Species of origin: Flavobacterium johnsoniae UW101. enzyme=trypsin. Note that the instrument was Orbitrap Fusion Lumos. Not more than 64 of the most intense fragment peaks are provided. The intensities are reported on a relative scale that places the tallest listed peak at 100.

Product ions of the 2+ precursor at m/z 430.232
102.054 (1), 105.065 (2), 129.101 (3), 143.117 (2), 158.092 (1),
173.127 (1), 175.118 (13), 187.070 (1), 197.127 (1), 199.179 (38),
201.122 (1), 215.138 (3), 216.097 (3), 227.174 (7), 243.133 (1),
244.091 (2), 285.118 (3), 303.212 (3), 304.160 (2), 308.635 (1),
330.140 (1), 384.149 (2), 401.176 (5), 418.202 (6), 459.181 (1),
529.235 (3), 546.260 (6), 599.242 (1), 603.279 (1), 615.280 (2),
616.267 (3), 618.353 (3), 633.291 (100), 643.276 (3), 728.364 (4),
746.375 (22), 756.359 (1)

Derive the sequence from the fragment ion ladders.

The precursor is at m/z 430.232, its charge is 2+, and its neutral mass is 858.449 Da.

Reading from the C-terminal end, the y series starts at water plus a proton (19.018):
y1 175.118: +156.100 = R
y2 304.160: +129.042 = E
y3 418.202: +114.042 = N
y4 546.260: +128.058 = Q
y5 633.291: +87.031 = S
y6 746.375: +113.084 = L/I
Gap between the last y ion and the whole peptide (MH+): 113.08 = L/I

matched_peptide = LLSQNER; calculated_mass = 858.456 Da. Note that the steps do not separate L from I.

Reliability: 99%
Ions assigned: 102.054 (imm. E) | 158.092 (y1-17) | 173.127 (int. LS-28) | 175.118 (y1) | 199.179 (a2) | 201.122 (int. LS) | 216.097 (int. SQ) | 227.174 (b2) | 244.091 (int. NE) | 304.160 (y2) | 308.635 (y5-17^2) | 330.140 (int. SQN) | 401.176 (y3-17) | 418.202 (y3) | 459.181 (int. SQNE) | 529.235 (y4-17) | 546.260 (y4) | 615.280 (y5-18) | 616.267 (y5-17) | 633.291 (y5) | 728.364 (y6-18) | 746.375 (y6)